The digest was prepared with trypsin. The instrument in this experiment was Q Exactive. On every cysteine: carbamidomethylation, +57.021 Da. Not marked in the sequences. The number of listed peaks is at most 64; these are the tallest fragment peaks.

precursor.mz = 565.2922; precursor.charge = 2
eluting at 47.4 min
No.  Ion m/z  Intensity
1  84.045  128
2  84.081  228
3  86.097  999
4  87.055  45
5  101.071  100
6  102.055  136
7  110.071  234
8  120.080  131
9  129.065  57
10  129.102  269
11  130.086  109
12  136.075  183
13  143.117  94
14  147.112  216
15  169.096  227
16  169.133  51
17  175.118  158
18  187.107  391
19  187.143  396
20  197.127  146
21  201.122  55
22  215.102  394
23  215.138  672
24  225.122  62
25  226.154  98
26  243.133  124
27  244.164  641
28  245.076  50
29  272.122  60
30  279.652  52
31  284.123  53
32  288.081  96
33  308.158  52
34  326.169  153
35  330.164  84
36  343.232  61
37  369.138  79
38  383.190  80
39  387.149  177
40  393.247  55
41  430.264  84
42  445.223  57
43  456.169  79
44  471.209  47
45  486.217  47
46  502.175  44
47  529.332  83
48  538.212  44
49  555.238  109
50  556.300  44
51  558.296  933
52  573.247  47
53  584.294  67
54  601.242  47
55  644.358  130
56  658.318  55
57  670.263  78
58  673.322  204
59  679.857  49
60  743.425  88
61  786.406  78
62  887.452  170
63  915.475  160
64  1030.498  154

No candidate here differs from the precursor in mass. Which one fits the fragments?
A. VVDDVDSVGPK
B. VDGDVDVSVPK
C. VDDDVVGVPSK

B
How many b and y ions match? 3 for A, 14 for B and 5 for C.

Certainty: 99%
Peak assignments: 147.112 (y1), 244.164 (y2), 343.232 (y3), 430.264 (y4), 529.332 (y5), 644.358 (y6), 743.425 (y7), 915.475 (y9), 1030.498 (y10), 215.102 (b2), 272.122 (b3), 387.149 (b4), 486.217 (b5), 601.242 (b6), 129.102 (y1-H2O), 130.086 (y1-NH3), 226.154 (y2-H2O), 369.138 (b4-H2O), 187.107 (a2), 573.247 (a6), 288.081 (DGD internal), 84.081 (immonium K-NH3)